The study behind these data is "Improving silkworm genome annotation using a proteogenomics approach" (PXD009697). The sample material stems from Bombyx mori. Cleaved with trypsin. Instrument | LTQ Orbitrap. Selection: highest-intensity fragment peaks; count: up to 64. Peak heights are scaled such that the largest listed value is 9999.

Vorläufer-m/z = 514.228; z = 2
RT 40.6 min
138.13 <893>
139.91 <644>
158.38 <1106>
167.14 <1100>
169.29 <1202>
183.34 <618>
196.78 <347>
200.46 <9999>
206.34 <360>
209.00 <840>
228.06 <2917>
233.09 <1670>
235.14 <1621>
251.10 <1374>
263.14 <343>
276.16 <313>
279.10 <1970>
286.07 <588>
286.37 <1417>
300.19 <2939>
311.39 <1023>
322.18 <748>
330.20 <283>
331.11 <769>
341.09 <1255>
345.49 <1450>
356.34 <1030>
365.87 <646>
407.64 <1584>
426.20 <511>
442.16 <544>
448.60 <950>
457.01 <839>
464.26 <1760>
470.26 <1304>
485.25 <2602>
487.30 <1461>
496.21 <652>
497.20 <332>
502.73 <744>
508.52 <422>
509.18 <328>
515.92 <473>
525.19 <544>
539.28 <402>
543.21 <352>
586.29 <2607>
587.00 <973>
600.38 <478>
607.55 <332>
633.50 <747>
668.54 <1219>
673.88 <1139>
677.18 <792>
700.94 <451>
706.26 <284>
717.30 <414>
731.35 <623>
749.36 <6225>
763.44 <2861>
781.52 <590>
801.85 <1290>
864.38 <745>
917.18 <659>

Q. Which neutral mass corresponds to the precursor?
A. The calculation (m/z − 1.00728) × 2 returns 1026.441 Da.

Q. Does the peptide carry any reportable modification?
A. No reportable modification.

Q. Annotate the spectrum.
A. [(251.10, "a2"), (279.10, "b2"), (322.18, "y2"), (442.16, "b3"), (485.25, "y3"), (525.19, "b4-H2O"), (543.21, "b4"), (586.29, "y4"), (706.26, "b5"), (731.35, "y5-H2O"), (749.36, "y5"), (864.38, "y6")]

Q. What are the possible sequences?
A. YDYTYFR
How sure: 0.98

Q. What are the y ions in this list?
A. y2, y3, y4, y5 and y6.

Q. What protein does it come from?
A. C-type lectin 10 (100329157, D2X2F6), residues 25 to 31; it is shared, with other genes numbering 1.

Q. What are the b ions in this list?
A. b2, b3, b4 and b5.